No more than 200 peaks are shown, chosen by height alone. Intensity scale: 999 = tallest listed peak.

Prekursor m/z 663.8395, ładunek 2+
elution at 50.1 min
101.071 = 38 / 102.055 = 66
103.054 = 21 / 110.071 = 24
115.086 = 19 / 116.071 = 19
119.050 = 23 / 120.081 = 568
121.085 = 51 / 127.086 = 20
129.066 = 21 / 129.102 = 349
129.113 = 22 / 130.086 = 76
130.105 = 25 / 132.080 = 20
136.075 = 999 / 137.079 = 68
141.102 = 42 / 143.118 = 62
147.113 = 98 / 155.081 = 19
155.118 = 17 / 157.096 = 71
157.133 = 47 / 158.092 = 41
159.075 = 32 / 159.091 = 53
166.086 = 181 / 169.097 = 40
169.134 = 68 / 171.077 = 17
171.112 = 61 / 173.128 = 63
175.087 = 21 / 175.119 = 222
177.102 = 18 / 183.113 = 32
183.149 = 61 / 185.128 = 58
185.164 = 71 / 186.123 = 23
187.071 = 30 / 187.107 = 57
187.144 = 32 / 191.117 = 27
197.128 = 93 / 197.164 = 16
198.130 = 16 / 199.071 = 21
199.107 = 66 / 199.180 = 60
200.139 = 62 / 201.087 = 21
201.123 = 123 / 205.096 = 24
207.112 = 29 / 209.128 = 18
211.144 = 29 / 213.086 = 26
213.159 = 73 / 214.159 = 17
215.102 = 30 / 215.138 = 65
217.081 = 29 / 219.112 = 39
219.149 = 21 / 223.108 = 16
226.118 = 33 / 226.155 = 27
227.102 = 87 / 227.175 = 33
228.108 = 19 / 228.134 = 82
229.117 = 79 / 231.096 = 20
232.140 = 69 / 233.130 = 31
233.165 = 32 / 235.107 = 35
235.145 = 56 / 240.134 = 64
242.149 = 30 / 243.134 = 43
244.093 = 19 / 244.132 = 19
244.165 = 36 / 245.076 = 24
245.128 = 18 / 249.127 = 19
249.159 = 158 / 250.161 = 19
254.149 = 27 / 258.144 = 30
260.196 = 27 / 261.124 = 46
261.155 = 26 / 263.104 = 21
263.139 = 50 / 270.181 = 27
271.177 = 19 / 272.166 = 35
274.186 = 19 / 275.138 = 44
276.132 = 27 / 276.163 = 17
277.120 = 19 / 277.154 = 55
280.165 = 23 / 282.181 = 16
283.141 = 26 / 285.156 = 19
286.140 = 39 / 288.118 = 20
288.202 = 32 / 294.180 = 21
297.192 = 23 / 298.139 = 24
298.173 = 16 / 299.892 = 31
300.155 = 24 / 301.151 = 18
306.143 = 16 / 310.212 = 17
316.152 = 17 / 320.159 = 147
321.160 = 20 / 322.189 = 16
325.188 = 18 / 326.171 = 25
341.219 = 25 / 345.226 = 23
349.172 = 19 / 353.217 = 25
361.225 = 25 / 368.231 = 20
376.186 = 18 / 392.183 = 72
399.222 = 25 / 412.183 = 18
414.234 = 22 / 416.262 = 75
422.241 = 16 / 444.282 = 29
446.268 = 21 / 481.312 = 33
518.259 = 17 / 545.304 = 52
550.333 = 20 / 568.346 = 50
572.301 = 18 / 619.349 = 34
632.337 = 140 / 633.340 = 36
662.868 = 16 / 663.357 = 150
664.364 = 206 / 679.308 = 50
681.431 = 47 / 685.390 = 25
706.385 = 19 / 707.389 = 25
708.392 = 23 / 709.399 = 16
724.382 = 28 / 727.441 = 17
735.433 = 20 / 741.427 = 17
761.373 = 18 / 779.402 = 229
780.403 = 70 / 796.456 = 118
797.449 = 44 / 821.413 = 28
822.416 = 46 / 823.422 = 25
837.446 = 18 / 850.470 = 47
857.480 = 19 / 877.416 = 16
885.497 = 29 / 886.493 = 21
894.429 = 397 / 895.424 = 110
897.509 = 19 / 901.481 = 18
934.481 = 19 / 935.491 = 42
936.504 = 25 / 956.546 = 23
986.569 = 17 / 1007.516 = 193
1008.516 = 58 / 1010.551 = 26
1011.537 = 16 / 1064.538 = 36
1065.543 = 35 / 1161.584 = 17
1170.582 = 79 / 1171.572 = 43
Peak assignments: 175.119 -> y1, 232.140 -> y2, 345.226 -> y3, 416.262 -> y4, 545.304 -> y5, 632.337 -> y6, 779.402 -> y7, 894.429 -> y8, 1007.516 -> y9, 1170.582 -> y10, 157.096 -> b2, 320.159 -> b3, 158.092 -> y1-17, 129.102 -> a2, 143.118 -> internal IG-28, 157.133 -> internal AI-28, 171.112 -> internal IG, 185.128 -> internal AI, 199.071 -> internal SE-18, 201.087 -> internal EA, 201.123 -> internal LD-28, 207.112 -> internal FS-28, 217.081 -> internal SE, 229.117 -> internal LD, 235.107 -> internal FS, 235.145 -> internal VY-28, 242.149 -> internal AIG, 249.159 -> internal YL-28, 263.104 -> internal DF, 263.139 -> internal VY, 277.154 -> internal YL, 288.118 -> internal SEA, 376.186 -> internal LDF, 392.183 -> internal YLD, 102.055 -> imm E, 120.081 -> imm F, 129.113 -> imm R, 136.075 -> imm Y, 121.085 -> imm F isotope, 130.105 -> a2 isotope, 137.079 -> imm Y isotope, 250.161 -> internal YL-28 isotope, 321.160 -> b3 isotope, 633.340 -> y6 isotope, 780.403 -> y7 isotope, 895.424 -> y8 isotope, 1008.516 -> y9 isotope
Top hit: GVYLDFSEAIGR
P(correct): 99%
Mods: none | Elemental formula: C60H91N15O19 | Mass error: +2.2 ppm | Share of listed intensity explained: 50% | Bonds covered: 10 of 11 | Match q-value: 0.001

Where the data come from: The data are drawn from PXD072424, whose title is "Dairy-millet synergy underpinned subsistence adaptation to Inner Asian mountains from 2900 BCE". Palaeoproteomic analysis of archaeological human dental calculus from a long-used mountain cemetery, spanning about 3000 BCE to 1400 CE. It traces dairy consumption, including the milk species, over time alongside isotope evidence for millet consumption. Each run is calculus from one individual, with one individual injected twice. Conditions of this sample: organism: Homo sapiens; material: dental calculus; extract: EDTA demineralization, FASP tryptic digest. Proteins were subjected to digestion with trypsin. The mass spectrometer was Q Exactive HF.